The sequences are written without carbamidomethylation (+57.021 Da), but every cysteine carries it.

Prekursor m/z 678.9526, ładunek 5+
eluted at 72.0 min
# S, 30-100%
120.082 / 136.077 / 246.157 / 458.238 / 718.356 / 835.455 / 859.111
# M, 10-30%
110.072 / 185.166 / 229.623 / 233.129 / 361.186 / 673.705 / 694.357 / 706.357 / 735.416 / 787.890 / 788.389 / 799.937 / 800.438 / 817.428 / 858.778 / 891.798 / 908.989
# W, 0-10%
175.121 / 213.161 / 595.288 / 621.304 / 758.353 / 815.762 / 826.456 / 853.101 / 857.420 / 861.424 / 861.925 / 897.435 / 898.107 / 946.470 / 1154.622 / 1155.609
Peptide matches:
* VITFHKKEPFELEAFYTNLHEVPYPDAR - secure, 99%
Elemental formula: C160H232N38O44
Error: +5.3 ppm
Bond coverage: 15 of 27
Protein match: Heat shock 70 kDa protein 4L (HSPA4L, O95757)
Residues: 431-458
Residues whose order the peaks leave open: V1-I2, T3-L12, T17-L19
Assignments: imm(H) 110.072, imm(F) 120.082, imm(Y) 136.077, y1 175.121, a2 185.166, b2 213.161, y4^2 229.623, y2 246.157, y3 361.186, y4 458.238, y5 621.304, y12^2 706.357, y6 718.356, b12^2 735.416, y13^2 787.890, y13^2+i 788.389, b13^2 799.937, b13^2+i 800.438, b20^3 815.762, y7 817.428, b14-H2O^2 826.456, b14^2 835.455, b21^3 858.778, b21^3+i 859.111, y14^2 861.424, y14^2+i 861.925, b22^3 891.798, b15^2 908.989, y8 946.470, b19^2 1154.622

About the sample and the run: The sample was prepared from Homo sapiens. Conditions of this sample: extract: whole proteome; method: triplex SILAC (light/medium/heavy), basic reversed-phase fractionation, Q Exactive; silac mix: light DMSO, medium lenalidomide 1 uM, heavy lenalidomide 10 uM; fraction: 21. Proteolysis was carried out with trypsin. For these spectra the fragmentation method was HCD.